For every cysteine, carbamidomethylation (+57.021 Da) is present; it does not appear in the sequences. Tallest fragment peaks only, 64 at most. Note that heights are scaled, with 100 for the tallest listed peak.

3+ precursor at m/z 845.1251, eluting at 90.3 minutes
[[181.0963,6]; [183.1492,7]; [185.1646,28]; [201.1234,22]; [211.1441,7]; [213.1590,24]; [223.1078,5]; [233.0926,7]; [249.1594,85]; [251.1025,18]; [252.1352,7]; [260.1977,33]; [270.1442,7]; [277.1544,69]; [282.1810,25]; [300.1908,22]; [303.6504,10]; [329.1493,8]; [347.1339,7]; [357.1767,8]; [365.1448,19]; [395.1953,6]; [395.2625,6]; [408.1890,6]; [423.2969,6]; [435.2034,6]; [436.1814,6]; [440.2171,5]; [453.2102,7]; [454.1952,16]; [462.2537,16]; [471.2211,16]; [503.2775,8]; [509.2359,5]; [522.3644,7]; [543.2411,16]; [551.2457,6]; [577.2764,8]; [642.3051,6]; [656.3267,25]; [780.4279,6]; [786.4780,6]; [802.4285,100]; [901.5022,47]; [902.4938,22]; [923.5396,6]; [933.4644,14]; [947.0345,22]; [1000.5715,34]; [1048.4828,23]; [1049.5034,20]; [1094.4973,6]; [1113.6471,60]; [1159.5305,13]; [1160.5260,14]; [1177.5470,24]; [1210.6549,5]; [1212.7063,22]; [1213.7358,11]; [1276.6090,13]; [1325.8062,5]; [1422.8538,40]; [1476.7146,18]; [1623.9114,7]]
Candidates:
1. YLYSNPTASNPLVLVVPKDSDIK (confidence 99%)
PTMs: none
Backbone bonds with an ion: 14 of 22
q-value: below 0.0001
Measured neutral mass: 2532.353 Da
Fragment annotation: 260.1977 -> y2, 462.2537 -> y4, 577.2764 -> y5, 802.4285 -> y7, 901.5022 -> y8, 1000.5715 -> y9, 1113.6471 -> y10, 1212.7063 -> y11, 1325.8062 -> y12, 1422.8538 -> y13, 1623.9114 -> y15, 947.0345 -> y18++, 277.1544 -> b2, 440.2171 -> b3, 509.2359 -> b4-H2O, 1094.4973 -> b10-NH3, 249.1594 -> a2, 183.1492 -> PL-CO internal, 185.1646 -> LV-CO internal, 211.1441 -> PL internal, 213.1590 -> LV internal, 223.1078 -> YS-CO internal, 233.0926 -> YS-H2O internal, 251.1025 -> YS internal, 252.1352 -> PTA-H2O internal, 270.1442 -> PTA internal, 347.1339 -> YSN-H2O internal, 357.1767 -> PTAS internal, 365.1448 -> YSN internal, 423.2969 -> PLVL internal, 471.2211 -> PTASN internal, 522.3644 -> PLVLV internal, 543.2411 -> PKDSD internal, 656.3267 -> PKDSDI internal

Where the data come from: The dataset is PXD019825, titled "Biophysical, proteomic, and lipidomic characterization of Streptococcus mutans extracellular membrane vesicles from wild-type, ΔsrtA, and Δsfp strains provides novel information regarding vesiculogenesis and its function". The sample was taken from Streptococcus mutans serotype C. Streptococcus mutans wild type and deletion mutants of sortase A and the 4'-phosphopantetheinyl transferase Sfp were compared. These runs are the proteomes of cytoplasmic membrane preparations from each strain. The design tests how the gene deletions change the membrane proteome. Experimental condition: material: cytoplasmic membrane; medium: Terleckyj defined medium; genotype: srtA deletion. enzyme=trypsin. The mass spectrometer used for acquisition was Q Exactive HF.